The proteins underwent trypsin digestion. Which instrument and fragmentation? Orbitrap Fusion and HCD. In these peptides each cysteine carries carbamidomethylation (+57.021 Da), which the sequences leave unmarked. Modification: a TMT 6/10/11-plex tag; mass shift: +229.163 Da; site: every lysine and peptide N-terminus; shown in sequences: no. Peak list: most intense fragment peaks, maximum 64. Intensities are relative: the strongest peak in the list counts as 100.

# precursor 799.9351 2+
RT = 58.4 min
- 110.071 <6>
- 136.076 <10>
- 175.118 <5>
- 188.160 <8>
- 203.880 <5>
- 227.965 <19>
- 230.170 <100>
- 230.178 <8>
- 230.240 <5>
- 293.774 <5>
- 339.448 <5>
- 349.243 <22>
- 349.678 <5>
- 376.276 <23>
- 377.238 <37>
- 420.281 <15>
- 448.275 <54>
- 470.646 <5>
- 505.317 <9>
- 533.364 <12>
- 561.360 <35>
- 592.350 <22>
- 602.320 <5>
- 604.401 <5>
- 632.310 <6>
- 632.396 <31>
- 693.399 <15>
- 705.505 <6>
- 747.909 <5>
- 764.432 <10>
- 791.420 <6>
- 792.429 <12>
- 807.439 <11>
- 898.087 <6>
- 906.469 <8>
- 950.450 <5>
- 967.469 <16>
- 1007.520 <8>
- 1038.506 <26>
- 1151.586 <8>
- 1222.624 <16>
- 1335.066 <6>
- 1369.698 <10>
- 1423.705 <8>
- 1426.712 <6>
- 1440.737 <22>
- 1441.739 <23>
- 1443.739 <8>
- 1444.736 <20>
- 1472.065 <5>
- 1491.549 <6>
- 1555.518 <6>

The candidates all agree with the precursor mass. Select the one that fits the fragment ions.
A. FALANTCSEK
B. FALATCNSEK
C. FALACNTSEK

C, that is, FALACNTSEK.

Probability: 0.99
Peaks accounted for: 376.276 = y1; 505.317 = y2; 592.350 = y3; 693.399 = y4; 807.439 = y5; 967.469 = y6; 1038.506 = y7; 1151.586 = y8; 1222.624 = y9; 377.238 = b1; 448.275 = b2; 561.360 = b3; 632.396 = b4; 792.429 = b5; 906.469 = b6; 1007.520 = b7; 950.450 = y6-NH3; 349.243 = a1; 420.281 = a2; 533.364 = a3; 604.401 = a4; 764.432 = a5; 791.420 = parent-NH3^2; 230.170 = intact tag